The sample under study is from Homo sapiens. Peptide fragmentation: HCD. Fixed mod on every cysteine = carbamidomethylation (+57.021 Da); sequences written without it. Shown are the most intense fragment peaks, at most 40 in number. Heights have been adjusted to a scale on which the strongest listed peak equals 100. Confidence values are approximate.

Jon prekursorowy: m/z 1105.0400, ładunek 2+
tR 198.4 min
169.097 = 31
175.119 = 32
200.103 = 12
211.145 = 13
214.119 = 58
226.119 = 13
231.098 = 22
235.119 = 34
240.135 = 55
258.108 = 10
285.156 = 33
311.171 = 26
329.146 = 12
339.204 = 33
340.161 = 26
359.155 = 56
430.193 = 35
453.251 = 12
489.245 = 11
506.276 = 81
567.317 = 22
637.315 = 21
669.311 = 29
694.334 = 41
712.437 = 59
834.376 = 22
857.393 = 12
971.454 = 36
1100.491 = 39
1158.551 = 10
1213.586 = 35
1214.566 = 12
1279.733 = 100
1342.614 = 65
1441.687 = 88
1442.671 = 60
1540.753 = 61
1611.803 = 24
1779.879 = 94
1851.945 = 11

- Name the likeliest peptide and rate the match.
  TEQAPAAVVELENYGMPFSR
Posterior probability: 0.99

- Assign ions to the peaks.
  175.119 (y1); 506.276 (y4); 637.315 (y5); 694.334 (y6); 857.393 (y7); 971.454 (y8); 1100.491 (y9); 1213.586 (y10); 1342.614 (y11); 1441.687 (y12); 1540.753 (y13); 1611.803 (y14); 1779.879 (y16); 231.098 (b2); 359.155 (b3); 430.193 (b4); 669.311 (b7); 489.245 (y4-NH3); 169.097 (internal AP); 200.103 (internal QA); 240.135 (internal APA); 258.108 (internal EQ); 311.171 (internal APAA); 329.146 (internal EQA); 339.204 (internal PAAV); 567.317 (internal PAAVVE)